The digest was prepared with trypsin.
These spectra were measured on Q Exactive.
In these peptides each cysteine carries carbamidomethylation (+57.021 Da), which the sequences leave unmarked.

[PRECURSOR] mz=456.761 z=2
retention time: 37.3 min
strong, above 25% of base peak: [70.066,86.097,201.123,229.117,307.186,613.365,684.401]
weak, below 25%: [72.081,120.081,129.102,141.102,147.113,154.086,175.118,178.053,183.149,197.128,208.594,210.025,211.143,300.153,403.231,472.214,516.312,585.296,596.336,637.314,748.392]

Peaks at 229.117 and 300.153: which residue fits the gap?
gap=71.036; residue=alanine (A); residue mass=71.037

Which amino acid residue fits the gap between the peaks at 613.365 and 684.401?
The separation is 71.036, consistent with alanine (A) at residue mass 71.037.

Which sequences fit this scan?
DLAPLVER 99%

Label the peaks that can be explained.
70.07 → immonium P
72.08 → immonium V
86.10 → immonium L/I
175.12 → y1
183.15 → int. PL-CO
201.12 → a2
211.14 → int. PL
229.12 → b2
300.15 → b3
307.19 → y5++
403.23 → y3
516.31 → y4
596.34 → y5-NH3
613.37 → y5
684.40 → y6

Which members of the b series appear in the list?
b2 and b3.

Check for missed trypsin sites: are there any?
None present.